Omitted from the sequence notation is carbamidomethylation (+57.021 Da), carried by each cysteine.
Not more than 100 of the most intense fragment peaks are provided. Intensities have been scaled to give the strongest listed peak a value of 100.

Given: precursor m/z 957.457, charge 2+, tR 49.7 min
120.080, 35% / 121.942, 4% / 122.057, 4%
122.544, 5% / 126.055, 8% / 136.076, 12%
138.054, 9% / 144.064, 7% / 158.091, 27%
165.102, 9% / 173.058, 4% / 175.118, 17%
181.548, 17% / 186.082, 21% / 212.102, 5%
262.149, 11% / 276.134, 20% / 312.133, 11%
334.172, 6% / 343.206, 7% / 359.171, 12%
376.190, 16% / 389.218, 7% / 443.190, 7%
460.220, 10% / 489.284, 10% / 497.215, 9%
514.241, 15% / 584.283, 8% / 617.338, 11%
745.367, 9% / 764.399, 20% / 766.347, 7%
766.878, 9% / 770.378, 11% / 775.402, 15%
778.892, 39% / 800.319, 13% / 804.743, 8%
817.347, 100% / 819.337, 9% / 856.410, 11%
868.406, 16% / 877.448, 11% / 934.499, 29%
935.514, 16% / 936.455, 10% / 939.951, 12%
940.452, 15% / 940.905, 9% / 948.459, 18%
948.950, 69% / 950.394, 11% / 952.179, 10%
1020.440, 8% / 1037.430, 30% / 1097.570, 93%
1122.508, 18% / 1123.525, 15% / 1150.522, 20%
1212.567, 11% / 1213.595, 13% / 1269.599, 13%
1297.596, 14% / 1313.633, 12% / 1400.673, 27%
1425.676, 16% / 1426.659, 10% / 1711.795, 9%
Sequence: NAGDRSTDYGIFQINSR [99%]
Modifications: none
Explained intensity: 65%
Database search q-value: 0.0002
From protein: Lysozyme C (LYZ, P61626)
Order not shown by the fragments: N1-D4, T7-D8
Peak assignments:
120.080  F immonium
136.076  Y immonium
158.091  a2
175.118  y1
262.149  y2
276.134  int. FQ
359.171  y3-NH3
376.190  y3
389.218  int. IFQ
489.284  y4
497.215  b5-NH3
514.241  b5
617.338  y5
764.399  y6
770.378  y13-NH3^2+
778.892  y13^2+
800.319  b8-NH3
817.347  b8
856.410  y15-NH3^2+
934.499  y8
948.459  precursor-H2O^2+
948.950  precursor-NH3^2+
1037.430  b10
1097.570  y9
1122.508  a11
1150.522  b11
1297.596  b12
1313.633  y11
1400.673  y12
1711.795  y15-NH3

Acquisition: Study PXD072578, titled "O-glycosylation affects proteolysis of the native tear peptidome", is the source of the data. The biological material was derived from Homo sapiens. Sample conditions: material: tear fluid; extract: endogenous peptides (10 kDa filtrate). No protease was used to prepare these peptides. Run on Orbitrap Eclipse, fragmented with HCD.